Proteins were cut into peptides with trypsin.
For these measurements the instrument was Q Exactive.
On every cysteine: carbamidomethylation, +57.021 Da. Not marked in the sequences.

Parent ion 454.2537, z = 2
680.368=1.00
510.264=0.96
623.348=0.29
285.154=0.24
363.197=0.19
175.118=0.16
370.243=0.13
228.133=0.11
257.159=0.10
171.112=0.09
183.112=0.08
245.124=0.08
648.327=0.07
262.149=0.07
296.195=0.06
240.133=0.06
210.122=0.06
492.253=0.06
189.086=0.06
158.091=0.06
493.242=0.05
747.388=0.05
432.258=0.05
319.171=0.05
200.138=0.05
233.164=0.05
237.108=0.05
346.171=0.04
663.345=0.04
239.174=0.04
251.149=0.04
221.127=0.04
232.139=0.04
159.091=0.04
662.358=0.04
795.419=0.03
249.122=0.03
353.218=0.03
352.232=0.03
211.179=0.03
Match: GGLGIFTSR - 99%
Theoretical neutral mass: 906.4923 Da | Precursor mass error: +0.6 ppm | Backbone bonds with an ion: 6 of 8 | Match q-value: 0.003
Assignments: 158.091: y1-NH3 | 171.112: int GL | 175.118: y1 | 189.086: int TS | 200.138: a3 | 210.122: b3-H2O | 221.127: int FT-CO | 228.133: b3 | 245.124: y2-NH3 | 249.122: int FT | 257.159: a4 | 262.149: y2 | 285.154: b4 | 346.171: y3-NH3 | 363.197: y3 | 492.253: y4-H2O | 493.242: y4-NH3 | 510.264: y4 | 623.348: y5 | 662.358: y6-H2O | 663.345: y6-NH3 | 680.368: y6